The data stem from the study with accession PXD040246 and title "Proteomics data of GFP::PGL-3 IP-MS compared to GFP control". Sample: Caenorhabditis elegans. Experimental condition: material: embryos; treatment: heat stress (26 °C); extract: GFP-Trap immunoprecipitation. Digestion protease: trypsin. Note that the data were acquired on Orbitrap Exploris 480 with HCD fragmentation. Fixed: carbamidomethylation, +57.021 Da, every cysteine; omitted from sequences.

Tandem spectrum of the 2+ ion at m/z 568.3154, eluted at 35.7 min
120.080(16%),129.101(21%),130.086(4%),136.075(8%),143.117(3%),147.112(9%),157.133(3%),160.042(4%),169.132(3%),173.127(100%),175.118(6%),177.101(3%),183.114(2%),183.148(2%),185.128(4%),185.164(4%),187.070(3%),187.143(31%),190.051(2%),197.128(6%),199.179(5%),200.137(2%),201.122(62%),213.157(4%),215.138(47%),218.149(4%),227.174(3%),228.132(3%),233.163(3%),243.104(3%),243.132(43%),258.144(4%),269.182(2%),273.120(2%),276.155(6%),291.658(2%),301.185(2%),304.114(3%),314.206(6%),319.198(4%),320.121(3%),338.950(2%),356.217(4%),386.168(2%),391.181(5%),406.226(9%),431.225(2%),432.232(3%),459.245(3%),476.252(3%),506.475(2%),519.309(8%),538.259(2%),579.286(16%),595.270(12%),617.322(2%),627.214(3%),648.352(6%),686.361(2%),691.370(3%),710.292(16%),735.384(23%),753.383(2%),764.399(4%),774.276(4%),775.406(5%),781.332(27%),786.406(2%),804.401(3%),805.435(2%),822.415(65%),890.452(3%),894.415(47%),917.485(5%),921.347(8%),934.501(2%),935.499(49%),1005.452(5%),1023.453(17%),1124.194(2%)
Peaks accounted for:
- 147.112: y1
- 218.149: y2
- 319.198: y3
- 406.226: y4
- 519.309: y5
- 648.352: y6
- 735.384: y7
- 822.415: y8
- 935.499: y9
- 201.122: b2
- 314.206: b3
- 129.101: y1-H2O
- 130.086: y1-NH3
- 200.137: y2-H2O
- 301.185: y3-H2O
- 804.401: y8-H2O
- 917.485: y9-H2O
- 459.245: y9-H2O++
- 183.114: b2-H2O
- 173.127: a2
- 199.179: internal-LL-CO
- 215.138: internal-EL-CO
- 227.174: internal-LL
- 243.132: internal-EL
- 304.114: internal-SSE
Rank 1: SLLSSELSTAK
Chance of being right: 99%
Not ruled out: none close
Mods: none
Chemical formula: C48H86N12O19
Error: +2.7 ppm
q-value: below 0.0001
Measured neutral mass: 1134.616 Da
Order not fixed by the main ion series: S1-L2